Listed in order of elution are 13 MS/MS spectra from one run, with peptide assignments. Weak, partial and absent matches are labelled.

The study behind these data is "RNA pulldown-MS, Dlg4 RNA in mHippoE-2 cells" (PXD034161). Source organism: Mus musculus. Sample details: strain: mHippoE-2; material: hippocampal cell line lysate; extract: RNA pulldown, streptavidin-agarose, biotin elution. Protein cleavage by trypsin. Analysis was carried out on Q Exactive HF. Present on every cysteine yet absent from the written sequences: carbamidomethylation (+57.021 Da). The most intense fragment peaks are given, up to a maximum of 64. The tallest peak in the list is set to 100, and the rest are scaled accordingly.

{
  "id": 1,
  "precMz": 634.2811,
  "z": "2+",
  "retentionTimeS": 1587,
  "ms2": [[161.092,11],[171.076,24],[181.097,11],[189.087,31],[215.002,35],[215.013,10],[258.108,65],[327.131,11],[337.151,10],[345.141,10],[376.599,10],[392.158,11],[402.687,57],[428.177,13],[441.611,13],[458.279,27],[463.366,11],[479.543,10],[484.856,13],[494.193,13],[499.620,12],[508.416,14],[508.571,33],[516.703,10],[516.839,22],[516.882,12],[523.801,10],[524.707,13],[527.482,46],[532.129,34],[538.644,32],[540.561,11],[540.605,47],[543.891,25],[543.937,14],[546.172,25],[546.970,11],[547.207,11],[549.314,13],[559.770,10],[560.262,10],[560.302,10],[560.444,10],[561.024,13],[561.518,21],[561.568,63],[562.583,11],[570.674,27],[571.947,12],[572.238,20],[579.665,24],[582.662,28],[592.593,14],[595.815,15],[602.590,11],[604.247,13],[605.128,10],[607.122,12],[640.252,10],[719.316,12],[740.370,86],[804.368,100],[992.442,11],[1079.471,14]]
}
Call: STSSTPGM[Oxidation]GSPSR
Reliability: 90%
Modifications: oxidation on M8
Elemental formula: C48H82N16O22S
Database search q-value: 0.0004
Neutral mass: 1266.548 Da
Identified fragments: y8 804.368 | y8²⁺ 402.687 | y10 992.442 | y11 1079.471 | b2 189.087 | y8-CH4SO 740.370 | b2-H2O 171.076 | b3-H2O 258.108 | b4-H2O 345.141 | a2 161.092

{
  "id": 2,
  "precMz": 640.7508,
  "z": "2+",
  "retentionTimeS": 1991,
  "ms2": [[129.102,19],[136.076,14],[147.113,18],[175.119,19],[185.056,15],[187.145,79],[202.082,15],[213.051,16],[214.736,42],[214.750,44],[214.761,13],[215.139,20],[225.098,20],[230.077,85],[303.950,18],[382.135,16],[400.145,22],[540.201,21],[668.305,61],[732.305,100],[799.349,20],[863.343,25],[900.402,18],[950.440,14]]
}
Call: DNSTMGYM[Oxidation]M[Oxidation]AK
Reliability: 90%
Modifications: oxidation on M8 and oxidation on M9
Elemental formula: C50H81N13O20S3
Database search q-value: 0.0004
Neutral mass: 1279.487 Da
Identified fragments: y1 147.113 | y6 732.305 | y7 863.343 | b2 230.077 | y1-H2O 129.102 | y6-CH4SO 668.305 | y7-CH4SO 799.349 | b2-NH3 213.051 | b4-H2O 400.145 | a2 202.082 | Imm-Y 136.076

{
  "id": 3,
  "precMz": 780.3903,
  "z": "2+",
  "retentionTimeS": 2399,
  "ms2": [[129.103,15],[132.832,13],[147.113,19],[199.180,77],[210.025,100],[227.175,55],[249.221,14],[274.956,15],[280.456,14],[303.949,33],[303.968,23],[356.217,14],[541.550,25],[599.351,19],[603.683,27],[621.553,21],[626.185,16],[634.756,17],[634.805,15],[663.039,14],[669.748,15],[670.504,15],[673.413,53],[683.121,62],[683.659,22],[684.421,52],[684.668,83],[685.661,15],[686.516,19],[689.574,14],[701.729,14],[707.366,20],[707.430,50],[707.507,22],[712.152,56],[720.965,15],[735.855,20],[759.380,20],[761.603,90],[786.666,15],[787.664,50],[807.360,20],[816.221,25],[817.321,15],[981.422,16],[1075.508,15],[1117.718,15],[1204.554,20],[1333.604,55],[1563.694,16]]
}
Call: IIEESTQCGPQAVK
Reliability: 90%
Modifications: only the fixed ones
Elemental formula: C65H110N18O24S
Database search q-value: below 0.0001
Neutral mass: 1558.766 Da
Identified fragments: y1 147.113 | y6 599.351 | y7 759.380 | y10 1075.508 | y11 1204.554 | y12 1333.604 | b2 227.175 | b3 356.217 | y1-H2O 129.103 | a2 199.180

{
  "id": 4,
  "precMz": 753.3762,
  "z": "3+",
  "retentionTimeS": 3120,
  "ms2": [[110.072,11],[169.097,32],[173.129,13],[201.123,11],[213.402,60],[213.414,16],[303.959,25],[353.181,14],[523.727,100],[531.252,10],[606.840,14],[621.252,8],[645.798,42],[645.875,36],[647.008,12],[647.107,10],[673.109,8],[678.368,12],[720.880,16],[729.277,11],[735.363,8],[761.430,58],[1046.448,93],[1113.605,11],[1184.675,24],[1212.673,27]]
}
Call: [Acetyl]-M[Oxidation]RSEEGAGGLGAALAARGPSWR
Reliability: 60%
Neutral mass: 2257.107 Da
Identified fragments: y12 1212.673 | y12²⁺ 606.840 | b10 1046.448 | b10²⁺ 523.727

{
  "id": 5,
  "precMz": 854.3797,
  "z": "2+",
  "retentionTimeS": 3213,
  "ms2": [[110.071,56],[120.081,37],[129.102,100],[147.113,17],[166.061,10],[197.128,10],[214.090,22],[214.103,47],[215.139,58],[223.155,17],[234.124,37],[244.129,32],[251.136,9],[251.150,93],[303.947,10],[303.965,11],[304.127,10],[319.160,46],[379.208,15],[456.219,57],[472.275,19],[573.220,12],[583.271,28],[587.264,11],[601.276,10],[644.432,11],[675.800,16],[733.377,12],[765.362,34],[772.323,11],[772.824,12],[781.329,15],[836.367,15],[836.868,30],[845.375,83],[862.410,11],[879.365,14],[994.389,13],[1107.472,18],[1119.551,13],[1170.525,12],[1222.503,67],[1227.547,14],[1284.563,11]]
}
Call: ELDKDLDEYMHGDK
Reliability: 99%
Modifications: none
Elemental formula: C72H110N18O28S
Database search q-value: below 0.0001
Neutral mass: 1706.745 Da
Identified fragments: y1 147.113 | y3 319.160 | y4 456.219 | y5 587.264 | y7 879.365 | y8 994.389 | y9 1107.472 | y10 1222.503 | y11²⁺ 675.800 | b5 601.276 | b13²⁺ 781.329 | y1-H2O 129.102 | y2-H2O 244.129 | b5-H2O 583.271 | b13-H2O²⁺ 772.323 | a2 215.139 | precursor-H2O²⁺ 845.375 | Imm-H 110.071 | b13-H2O²⁺ 13C 772.824

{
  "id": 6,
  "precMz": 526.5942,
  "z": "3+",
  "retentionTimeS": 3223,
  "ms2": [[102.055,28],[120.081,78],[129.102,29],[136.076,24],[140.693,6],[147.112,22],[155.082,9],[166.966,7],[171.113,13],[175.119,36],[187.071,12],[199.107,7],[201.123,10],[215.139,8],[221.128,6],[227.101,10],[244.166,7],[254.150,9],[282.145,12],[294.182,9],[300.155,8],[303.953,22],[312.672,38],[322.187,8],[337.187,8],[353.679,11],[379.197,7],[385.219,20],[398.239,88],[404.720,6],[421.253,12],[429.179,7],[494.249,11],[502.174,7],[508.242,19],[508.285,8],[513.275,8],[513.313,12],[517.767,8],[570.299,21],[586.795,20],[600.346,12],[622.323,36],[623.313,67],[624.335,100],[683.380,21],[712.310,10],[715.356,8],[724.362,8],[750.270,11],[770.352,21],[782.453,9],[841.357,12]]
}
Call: EPLGEGEELPEPGPK
Reliability: 99%
Modifications: none
Elemental formula: C69H108N16O26
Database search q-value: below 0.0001
Neutral mass: 1576.761 Da
Identified fragments: y1 147.112 | y2 244.166 | y4 398.239 | y6 624.335 | y6²⁺ 312.672 | b2 227.101 | b7 712.310 | b8 841.357 | y1-H2O 129.102 | y10-H2O²⁺ 517.767 | b4-H2O 379.197 | b5-H2O 508.242 | a1 102.055 | a2 199.107 | int(LGE-H2O) 282.145 | int(LGE) 300.155

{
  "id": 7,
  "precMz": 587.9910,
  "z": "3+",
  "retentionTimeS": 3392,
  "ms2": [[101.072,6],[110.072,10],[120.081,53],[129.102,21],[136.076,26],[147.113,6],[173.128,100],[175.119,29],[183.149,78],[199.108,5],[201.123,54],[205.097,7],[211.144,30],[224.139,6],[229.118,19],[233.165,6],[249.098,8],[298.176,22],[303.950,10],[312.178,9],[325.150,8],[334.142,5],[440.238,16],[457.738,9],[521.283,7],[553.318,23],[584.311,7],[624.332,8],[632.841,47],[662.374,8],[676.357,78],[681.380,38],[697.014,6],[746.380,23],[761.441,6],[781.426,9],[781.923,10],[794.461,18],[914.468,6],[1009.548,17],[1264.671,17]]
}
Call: SIPISPSASQIQIQHR
Reliability: 99%
Modifications: none
Elemental formula: C76H128N24O24
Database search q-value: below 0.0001
Neutral mass: 1760.951 Da
Identified fragments: y1 175.119 | y2 312.178 | y3 440.238 | y4 553.318 | y5 681.380 | y6 794.461 | y8 1009.548 | y10²⁺ 584.311 | y11 1264.671 | y11²⁺ 632.841 | y12²⁺ 676.357 | y14²⁺ 781.426 | y14³⁺ 521.283 | b2 201.123 | b3 298.176 | y11-NH3²⁺ 624.332 | a2 173.128 | int(IP-CO) 183.149 | int(IP) 211.144 | Imm-Q 101.072 | Imm-H 110.072 | y14²⁺ 13C 781.923

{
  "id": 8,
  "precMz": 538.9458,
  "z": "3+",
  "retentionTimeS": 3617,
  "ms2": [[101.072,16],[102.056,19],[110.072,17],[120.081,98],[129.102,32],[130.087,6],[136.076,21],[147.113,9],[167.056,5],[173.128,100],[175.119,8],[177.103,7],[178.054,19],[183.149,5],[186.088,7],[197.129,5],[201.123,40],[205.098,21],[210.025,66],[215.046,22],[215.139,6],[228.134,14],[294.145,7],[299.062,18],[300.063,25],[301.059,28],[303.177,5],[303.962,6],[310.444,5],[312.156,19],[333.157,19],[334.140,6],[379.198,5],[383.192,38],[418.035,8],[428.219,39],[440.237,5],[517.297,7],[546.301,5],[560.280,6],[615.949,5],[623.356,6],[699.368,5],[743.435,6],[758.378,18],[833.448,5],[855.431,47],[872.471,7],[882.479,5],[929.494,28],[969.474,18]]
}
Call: SLFGQLNPPDADRGK
Reliability: 90%
Modifications: none
Elemental formula: C70H111N21O23
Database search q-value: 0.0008
Neutral mass: 1613.816 Da
Identified fragments: y1 147.113 | y5 546.301 | y7 758.378 | y8 855.431 | y8²⁺ 428.219 | y9 969.474 | b2 201.123 | y1-H2O 129.102 | y1-NH3 130.087 | a2 173.128 | int(FG-CO) 177.103 | int(GQ) 186.088 | int(FG) 205.098 | int(LN) 228.134 | int(FGQ) 333.157 | Imm-Q 101.072 | Imm-F 120.081

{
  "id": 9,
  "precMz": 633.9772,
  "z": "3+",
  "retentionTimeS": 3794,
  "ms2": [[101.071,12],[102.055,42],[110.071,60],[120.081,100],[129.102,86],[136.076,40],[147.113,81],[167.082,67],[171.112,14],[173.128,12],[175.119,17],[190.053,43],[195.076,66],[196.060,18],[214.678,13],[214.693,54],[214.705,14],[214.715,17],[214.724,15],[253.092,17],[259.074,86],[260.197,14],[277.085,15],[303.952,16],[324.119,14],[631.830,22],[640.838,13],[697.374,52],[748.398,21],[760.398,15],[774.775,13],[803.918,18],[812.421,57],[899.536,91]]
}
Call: EM[Oxidation]ETLEDHPIFNPAIK
Reliability: 90%
Modifications: oxidation on M2
Elemental formula: C84H130N20O28S
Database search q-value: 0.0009
Neutral mass: 1898.910 Da
Identified fragments: y1 147.113 | y2 260.197 | y8 899.536 | y11²⁺ 640.838 | y12²⁺ 697.374 | y14²⁺ 812.421 | b2 277.085 | y1-H2O 129.102 | y11-H2O²⁺ 631.830 | b2-H2O 259.074 | a1 102.055 | int(DH) 253.092 | Imm-H 110.071 | Imm-F 120.081

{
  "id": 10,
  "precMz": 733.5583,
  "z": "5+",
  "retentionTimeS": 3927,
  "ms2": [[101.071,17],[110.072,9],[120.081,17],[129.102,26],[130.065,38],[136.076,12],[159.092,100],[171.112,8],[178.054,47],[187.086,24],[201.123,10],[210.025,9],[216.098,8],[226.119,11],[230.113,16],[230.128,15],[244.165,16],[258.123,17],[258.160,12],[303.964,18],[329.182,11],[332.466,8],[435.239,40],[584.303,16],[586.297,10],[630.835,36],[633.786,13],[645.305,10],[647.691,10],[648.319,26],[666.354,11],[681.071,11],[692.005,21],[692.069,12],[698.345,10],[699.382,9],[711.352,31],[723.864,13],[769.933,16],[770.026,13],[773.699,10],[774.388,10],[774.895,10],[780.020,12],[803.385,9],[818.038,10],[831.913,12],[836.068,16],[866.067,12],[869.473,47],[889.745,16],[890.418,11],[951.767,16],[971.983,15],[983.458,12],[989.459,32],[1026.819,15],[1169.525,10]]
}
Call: AWTQVLLGQAEDKAEVDM[Oxidation]DTDAPQVSHKPGGEPK
Reliability: 90%
Modifications: oxidation on M18
Elemental formula: C157H247N43O56S
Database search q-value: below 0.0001
Neutral mass: 3662.755 Da
Identified fragments: y2 244.165 | y6 584.303 | y12²⁺ 630.835 | y13²⁺ 666.354 | y14²⁺ 723.864 | y15²⁺ 774.388 | y16²⁺ 831.913 | y24³⁺ 866.067 | y25³⁺ 889.745 | y29³⁺ 1026.819 | b2 258.123 | b5 586.297 | b6 699.382 | b8 869.473 | y1-H2O 129.102 | a2 230.128 | int(TQV) 329.182 | Imm-Q 101.071 | Imm-H 110.072 | Imm-W 159.092 | y15²⁺ 13C 774.895

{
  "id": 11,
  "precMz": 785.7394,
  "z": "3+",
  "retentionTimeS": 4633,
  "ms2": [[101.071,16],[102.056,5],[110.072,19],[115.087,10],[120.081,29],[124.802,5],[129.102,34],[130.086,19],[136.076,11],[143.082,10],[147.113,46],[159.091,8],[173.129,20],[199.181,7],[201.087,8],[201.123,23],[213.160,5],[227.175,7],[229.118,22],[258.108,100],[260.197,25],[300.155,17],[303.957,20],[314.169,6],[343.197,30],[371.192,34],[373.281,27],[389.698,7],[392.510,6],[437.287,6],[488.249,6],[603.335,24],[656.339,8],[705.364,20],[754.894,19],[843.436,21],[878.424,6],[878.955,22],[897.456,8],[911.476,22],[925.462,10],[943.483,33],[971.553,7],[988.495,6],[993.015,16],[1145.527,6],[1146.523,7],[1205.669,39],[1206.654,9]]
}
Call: AADLVEALYGM[Oxidation]PHNNQEIILK
Reliability: 99%
Modifications: oxidation on M11
Elemental formula: C104H167N27O33S
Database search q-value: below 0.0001
Neutral mass: 2354.196 Da
Identified fragments: y1 147.113 | y2 260.197 | y3 373.281 | y8 971.553 | y10 1205.669 | y10²⁺ 603.335 | y12²⁺ 705.364 | y14²⁺ 843.436 | y15²⁺ 878.955 | y16²⁺ 943.483 | y17²⁺ 993.015 | b2 143.082 | b3 258.108 | b4 371.192 | y1-H2O 129.102 | y1-NH3 130.086 | y16-CH4SO²⁺ 911.476 | a2 115.087 | a4 343.197 | int(II-CO) 199.181 | int(EA) 201.087 | int(DL-CO) 201.123 | int(LV) 213.160 | int(II) 227.175 | int(DL) 229.118 | int(ADL) 300.155 | int(EAL) 314.169 | Imm-Q 101.071 | Imm-E 102.056 | Imm-H 110.072 | Imm-Y 136.076

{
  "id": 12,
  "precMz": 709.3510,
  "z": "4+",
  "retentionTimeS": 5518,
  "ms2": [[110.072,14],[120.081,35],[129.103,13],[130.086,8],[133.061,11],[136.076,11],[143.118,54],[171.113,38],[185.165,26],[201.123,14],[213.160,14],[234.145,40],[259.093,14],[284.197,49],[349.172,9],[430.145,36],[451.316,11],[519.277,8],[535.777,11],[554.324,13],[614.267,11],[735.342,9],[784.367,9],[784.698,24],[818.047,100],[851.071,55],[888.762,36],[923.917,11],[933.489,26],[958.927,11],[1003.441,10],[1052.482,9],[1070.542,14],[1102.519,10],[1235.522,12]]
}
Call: GLIVTFDADRDEDAVFHDISVAVDSK
Reliability: 90%
Modifications: none
Elemental formula: C124H192N32O44
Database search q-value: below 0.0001
Neutral mass: 2833.375 Da
Identified fragments: y2 234.145 | y3 349.172 | y5 519.277 | y9 933.489 | y10 1070.542 | y10²⁺ 535.777 | y20²⁺ 1102.519 | y20³⁺ 735.342 | y21³⁺ 784.367 | y22³⁺ 818.047 | y23³⁺ 851.071 | y24³⁺ 888.762 | b2 171.113 | b3 284.197 | y1-H2O 129.103 | y1-NH3 130.086 | a2 143.118 | int(IV-CO) 185.165 | int(VT) 201.123 | int(IV) 213.160 | Imm-H 110.072 | Imm-F 120.081 | y21³⁺ 13C 784.698

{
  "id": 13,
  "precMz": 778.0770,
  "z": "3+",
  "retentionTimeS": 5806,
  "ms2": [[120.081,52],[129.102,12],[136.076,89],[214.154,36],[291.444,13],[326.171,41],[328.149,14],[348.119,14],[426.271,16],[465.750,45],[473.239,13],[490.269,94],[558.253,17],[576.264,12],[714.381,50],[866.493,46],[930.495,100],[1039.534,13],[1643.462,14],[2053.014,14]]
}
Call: QLPEFVPLDYSIPTEIPVM[Oxidation]K
Reliability: 60%
Neutral mass: 2331.209 Da
Identified fragments: y4 490.269 | y8 930.495 | y8²⁺ 465.750 | b6 714.381 | b9 1039.534 | y1-H2O 129.102 | y4-CH4SO 426.271 | y4-NH3 473.239 | y8-CH4SO 866.493 | a2 214.154 | int(PLD) 326.171 | int(PTE) 328.149 | int(PLDYS) 576.264 | Imm-F 120.081 | Imm-Y 136.076